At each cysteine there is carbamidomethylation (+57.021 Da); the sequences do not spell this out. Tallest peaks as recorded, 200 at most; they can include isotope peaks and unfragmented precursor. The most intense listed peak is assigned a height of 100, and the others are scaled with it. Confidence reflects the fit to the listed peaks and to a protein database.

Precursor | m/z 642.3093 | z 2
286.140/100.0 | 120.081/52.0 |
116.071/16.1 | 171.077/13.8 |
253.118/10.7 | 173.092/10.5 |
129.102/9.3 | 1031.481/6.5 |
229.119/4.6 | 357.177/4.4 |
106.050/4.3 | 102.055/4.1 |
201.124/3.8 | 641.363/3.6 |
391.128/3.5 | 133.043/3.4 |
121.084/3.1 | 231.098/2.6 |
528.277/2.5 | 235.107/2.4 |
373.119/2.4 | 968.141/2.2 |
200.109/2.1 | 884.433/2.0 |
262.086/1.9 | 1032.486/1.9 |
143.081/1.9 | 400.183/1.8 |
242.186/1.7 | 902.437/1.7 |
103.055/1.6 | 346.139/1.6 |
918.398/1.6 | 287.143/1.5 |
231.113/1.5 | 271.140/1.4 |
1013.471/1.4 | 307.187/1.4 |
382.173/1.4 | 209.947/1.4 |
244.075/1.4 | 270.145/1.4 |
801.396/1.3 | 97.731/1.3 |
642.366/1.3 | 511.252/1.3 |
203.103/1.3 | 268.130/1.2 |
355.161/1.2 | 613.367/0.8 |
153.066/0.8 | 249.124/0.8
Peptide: none found

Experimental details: The sample is from Rattus norvegicus. Conditions of this sample: method: nanoLC-MS/MS, data-dependent acquisition, label-free. Protease used: trypsin.